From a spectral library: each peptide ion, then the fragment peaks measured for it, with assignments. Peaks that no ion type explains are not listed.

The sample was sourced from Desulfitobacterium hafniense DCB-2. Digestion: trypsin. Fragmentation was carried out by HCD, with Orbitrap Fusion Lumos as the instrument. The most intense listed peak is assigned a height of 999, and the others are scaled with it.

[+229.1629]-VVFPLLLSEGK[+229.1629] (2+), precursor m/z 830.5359
183.151 / 82 int PL-CO
211.146 / 157 int PL
230.172 / 999 cleaved tag
245.130 / 35 int FP
301.246 / 499 a1
324.231 / 188 int PLL
329.242 / 915 b1
358.216 / 46 int FPL
376.279 / 106 y1
400.316 / 184 a2
428.311 / 865 b2
433.301 / 334 y2
437.317 / 40 int PLLL
547.385 / 174 a3
562.345 / 128 y3
575.381 / 516 b3
649.378 / 372 y4
672.434 / 55 b4
757.524 / 62 a5
762.462 / 333 y5
785.519 / 195 b5
870.609 / 42 a6
875.548 / 199 y6
898.604 / 169 b6
988.633 / 100 y7
1011.688 / 68 b7
1067.672 / 45 y8-H2O
1085.686 / 615 y8
1098.721 / 54 b8
1232.755 / 211 y9
1331.825 / 139 y10
Probability: 0.99

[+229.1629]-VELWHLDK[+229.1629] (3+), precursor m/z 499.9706
110.073 / 836 H immonium
159.094 / 505 W immonium
223.158 / 117 int HL-CO
230.173 / 379 cleaved tag
251.153 / 90 int HL
296.154 / 27 int WH-CO
301.248 / 86 a1
324.150 / 33 int WH
329.243 / 165 b1
366.182 / 21 int HLD
371.232 / 188 y4++
376.281 / 630 y1
430.292 / 105 a2
447.761 / 76 b5++
455.759 / 21 y5-NH3++
458.287 / 975 b2
491.309 / 768 y2
543.378 / 200 a3
561.818 / 22 b7++
562.320 / 25 b7++ isotope
571.373 / 999 b3
604.395 / 825 y3
729.459 / 204 a4
741.455 / 155 y4
757.454 / 412 b4
894.515 / 25 b5
Probability: 0.99

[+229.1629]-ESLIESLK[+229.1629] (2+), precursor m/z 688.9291
230.172 / 999 cleaved tag
331.221 / 175 a1
359.216 / 283 b1
376.279 / 531 y1
418.253 / 86 a2
446.248 / 352 b2
489.364 / 151 y2
531.338 / 139 a3
559.333 / 352 b3
576.396 / 320 y3
672.418 / 262 b4
679.923 / 70 precursor-H2O++
705.440 / 235 y4
801.461 / 271 b5
818.524 / 179 y5
870.483 / 62 b6-H2O
888.494 / 193 b6
931.609 / 68 y6
1001.578 / 65 b7
1018.641 / 185 y7
Probability: 0.99

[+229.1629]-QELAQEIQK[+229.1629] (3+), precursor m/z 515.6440
101.072 / 98 Q immonium
102.056 / 96 E immonium
200.105 / 68 int AQ
230.172 / 326 cleaved tag
244.160 / 79 y2-NH3++
258.111 / 82 int QE
358.232 / 185 b1
376.280 / 906 y1
459.281 / 101 a2
486.329 / 89 y2-H2O
487.276 / 914 b2
487.312 / 303 y2-NH3
504.339 / 999 y2
572.366 / 116 a3
600.361 / 854 b3
617.424 / 287 y3
643.404 / 70 a4
671.399 / 692 b4
746.468 / 140 y4
771.464 / 88 a5
799.459 / 413 b5
900.507 / 86 a6
928.502 / 321 b6
Probability: 0.99

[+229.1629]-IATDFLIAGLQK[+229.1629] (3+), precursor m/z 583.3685
120.082 / 193 F immonium
230.172 / 384 cleaved tag
315.263 / 86 a1
376.280 / 577 y1
487.313 / 112 y2-NH3
504.339 / 505 y2
515.344 / 125 b3
617.425 / 111 y3
630.372 / 944 b4
674.446 / 376 y4
745.484 / 248 y5
777.442 / 999 b5
890.527 / 819 b6
Probability: 0.99